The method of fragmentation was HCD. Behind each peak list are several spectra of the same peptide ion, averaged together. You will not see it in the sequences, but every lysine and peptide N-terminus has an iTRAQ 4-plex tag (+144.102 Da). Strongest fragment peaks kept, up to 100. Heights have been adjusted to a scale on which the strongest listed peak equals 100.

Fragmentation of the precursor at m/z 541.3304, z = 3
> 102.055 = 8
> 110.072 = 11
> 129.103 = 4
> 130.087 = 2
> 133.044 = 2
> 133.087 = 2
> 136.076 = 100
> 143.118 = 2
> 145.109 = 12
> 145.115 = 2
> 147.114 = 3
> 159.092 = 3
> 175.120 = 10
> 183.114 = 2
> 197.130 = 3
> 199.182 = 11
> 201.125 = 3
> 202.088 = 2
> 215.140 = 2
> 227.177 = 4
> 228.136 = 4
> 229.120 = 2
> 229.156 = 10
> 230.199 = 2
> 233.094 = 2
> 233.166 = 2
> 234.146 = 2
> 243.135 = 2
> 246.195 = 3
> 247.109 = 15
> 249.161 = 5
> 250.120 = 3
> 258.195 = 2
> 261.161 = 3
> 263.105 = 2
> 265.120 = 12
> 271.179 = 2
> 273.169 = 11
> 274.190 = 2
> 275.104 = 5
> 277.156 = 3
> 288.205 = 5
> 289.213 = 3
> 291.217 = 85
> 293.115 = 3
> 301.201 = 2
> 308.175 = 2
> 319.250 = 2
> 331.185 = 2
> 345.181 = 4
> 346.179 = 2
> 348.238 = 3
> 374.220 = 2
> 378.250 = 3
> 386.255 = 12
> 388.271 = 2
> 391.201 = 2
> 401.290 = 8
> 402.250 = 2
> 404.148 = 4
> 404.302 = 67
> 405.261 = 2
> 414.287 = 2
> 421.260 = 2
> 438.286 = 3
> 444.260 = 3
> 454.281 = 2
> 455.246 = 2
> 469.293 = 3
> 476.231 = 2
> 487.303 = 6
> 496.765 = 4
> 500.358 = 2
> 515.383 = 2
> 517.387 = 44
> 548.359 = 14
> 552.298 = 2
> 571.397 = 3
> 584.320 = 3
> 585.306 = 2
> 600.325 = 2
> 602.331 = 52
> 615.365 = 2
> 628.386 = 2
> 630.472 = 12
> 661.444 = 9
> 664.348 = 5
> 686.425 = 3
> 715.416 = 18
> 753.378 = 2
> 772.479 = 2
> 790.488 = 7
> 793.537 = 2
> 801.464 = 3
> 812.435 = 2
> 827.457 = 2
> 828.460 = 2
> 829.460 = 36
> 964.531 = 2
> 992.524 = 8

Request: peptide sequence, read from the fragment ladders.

Converting the precursor at m/z 541.3304 (3+) to neutral mass gives 1620.969 Da.

The y series is read from the C-terminus and starts from water plus a proton (19.018):
y1 291.217: +272.199 = K(+144.10)
y2 404.302: +113.085 = L/I
y3 517.387: +113.085 = L/I
y4 630.472: +113.085 = L/I
y5 793.537: +163.065 = Y
Intact peptide (MH+) less the final y ion: 828.44 = an open gap

From a start of one proton (1.007), the b ions read from the N-terminal end:
b1 273.169: +272.162 = Q with the terminal +144.10
b2 386.255: +113.086 = L/I
b3 487.303: +101.048 = T
b4 602.331: +115.028 = D
b5 715.416: +113.085 = L/I
b6 829.460: +114.044 = N
b7 992.524: +163.064 = Y

Assigned peptide QITDINYLLLK, theoretical mass 1620.969 Da. Caveat: nothing in these steps tells L from I.

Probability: 99%
Peaks accounted for:
- 136.076: immonium Y
- 291.217: y1
- 404.302: y2
- 602.331: b4
- 517.387: y3
- 829.460: b6
- 715.416: b5
- 630.472: y4
- 386.255: b2
- 145.109: whole tag
- 273.169: b1
- 199.182: internal-LL-CO
- 992.524: b7
- 487.303: b3
- 249.161: internal-YL-CO
- 227.177: internal-LL
- 228.136: internal-IN
- 201.125: internal-DI-CO
- 469.293: b3-H2O
- 197.130: internal-IT-H2O
- 277.156: internal-YL
- 801.464: a6
- 584.320: b4-H2O
- 500.358: y3-NH3
- 215.140: internal-IT
- 793.537: y5
- 229.120: internal-DI
- 964.531: a7
- 274.190: y1-NH3
- 585.306: b4-NH3
- 812.435: b6-NH3
- 391.201: internal-INY